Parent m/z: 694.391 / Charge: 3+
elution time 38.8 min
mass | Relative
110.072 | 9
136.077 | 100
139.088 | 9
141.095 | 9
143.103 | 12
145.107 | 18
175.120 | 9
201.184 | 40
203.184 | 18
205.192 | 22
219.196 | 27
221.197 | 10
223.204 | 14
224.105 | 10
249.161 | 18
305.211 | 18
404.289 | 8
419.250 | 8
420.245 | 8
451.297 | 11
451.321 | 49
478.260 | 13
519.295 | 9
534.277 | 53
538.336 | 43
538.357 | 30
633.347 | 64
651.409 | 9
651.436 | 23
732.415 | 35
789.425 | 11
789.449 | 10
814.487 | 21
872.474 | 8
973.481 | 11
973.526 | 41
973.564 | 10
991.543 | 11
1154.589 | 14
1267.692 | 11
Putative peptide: [+304.2054]-NDVVGTTYLYLSK[+304.2054], 99%
Formula: C81[13C]14H153N21[15N]2O28; Bond coverage: 11 of 12; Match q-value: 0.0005; Protein match: C2 domain-containing protein (MYOF, A0ABI7XJ63); Location: 451-463; Protein's organism: Felis catus; Observed mass: 2080.151 Da
Fragment matches: Y immonium 136.08, intact tag 305.21, b1 419.25, y1 451.32, b2 534.28, y2 538.36, b3 633.35, y3 651.44, b4 732.42, b5 789.45, y4 814.49, b6-H2O 872.47, b7-H2O 973.53, b7 991.54, b8 1154.59, b9 1267.69

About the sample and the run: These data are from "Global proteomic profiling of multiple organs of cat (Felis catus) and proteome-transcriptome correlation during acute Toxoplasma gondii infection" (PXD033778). Taxon: Felis catus. Recorded for this sample: time: 7 days post-infection. The protease used was trypsin. Source instrument: TripleTOF 5600.